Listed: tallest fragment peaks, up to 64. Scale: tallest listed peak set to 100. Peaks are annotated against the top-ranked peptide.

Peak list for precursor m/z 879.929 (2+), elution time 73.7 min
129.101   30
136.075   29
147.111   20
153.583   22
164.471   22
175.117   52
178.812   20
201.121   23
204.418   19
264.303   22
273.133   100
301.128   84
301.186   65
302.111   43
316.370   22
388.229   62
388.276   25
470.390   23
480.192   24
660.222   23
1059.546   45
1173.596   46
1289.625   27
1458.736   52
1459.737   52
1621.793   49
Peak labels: 175.12 (y1+), 388.23 (y3+), 1059.55 (y9+), 1173.60 (y10+), 1458.74 (y13+), 1621.79 (y14+), 301.13 (b2+), 273.13 (a2+), 136.08 (immonium Y), 1459.74 (y13+ M+1)
Rank 1: HYGLDNLC[+57.0215]AIVDVNR [90%]
Formula: C75H119N23O24S | Calculated monoisotopic mass: 1757.8519 Da | Intensity explained: 57% | Neutral mass: 1757.843 Da

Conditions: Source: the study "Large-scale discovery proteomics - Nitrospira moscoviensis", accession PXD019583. The sample under study is from Nitrospira moscoviensis. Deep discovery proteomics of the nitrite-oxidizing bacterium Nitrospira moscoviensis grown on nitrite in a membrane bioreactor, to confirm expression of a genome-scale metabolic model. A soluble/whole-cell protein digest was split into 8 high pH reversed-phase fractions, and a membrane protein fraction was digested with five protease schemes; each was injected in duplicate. The sample: run type: fraction series; strain: M-1; genome: NZ_CP011801.1; material: cells; medium: NOB mineral salts medium with nitrite; setting: membrane bioreactor, steady state; extract: soluble protein fraction, high pH reversed-phase fractionated; fraction: high pH fraction 8. Peptides were produced with trypsin as the protease. Note that the instrument was Q Exactive.